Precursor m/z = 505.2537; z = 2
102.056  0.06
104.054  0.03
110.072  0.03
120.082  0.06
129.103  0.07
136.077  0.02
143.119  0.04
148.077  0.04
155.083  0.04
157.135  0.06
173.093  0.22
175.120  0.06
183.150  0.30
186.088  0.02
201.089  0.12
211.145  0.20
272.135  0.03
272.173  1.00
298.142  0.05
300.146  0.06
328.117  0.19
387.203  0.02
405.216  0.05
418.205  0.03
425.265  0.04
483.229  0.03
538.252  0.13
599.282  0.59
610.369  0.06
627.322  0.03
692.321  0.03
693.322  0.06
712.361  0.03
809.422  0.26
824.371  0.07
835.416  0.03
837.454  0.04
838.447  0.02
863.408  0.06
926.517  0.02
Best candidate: AEPLPDDPR
Confidence: 0.99
Formula: C43H68N12O16
Calculated monoisotopic mass: 1008.4876 Da
Error: +5.2 ppm
Intensity explained: 78%
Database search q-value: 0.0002
Measured neutral mass: 1008.493 Da
Order not shown by the fragments: A1-E2, P5-D6
Fragment ions:
mz,ion
272.173,y2
599.282,y5
183.150,PL-CO internal
809.422,y7
173.093,a2
211.145,PL internal
328.117,PDD internal
538.252,PLPDD internal
201.089,b2
300.146,y5²⁺
175.120,y1
102.056,imm(E)
298.142,b3
405.216,y7²⁺
712.361,y6
387.203,y3

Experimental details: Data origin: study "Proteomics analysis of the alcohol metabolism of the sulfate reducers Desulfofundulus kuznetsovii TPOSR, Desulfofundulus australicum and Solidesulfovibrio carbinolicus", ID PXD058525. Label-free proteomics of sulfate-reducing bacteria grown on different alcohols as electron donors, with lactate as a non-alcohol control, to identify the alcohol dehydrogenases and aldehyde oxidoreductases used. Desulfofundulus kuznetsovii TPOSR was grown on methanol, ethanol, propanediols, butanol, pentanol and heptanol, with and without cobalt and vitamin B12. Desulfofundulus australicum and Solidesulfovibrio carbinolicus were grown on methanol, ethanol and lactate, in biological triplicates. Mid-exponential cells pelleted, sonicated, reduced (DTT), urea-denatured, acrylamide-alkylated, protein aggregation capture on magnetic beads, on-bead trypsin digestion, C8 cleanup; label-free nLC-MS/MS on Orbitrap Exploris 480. Experimental condition: material: cells; genotype: wild type; treatment: electron donor: ethanol; dose: 20 mM; medium: sulfate basal medium with cobalt and vitamin B12; time: mid-exponential phase. Protein digestion was performed with trypsin. Instrument: Orbitrap Exploris 480; fragmentation: HCD.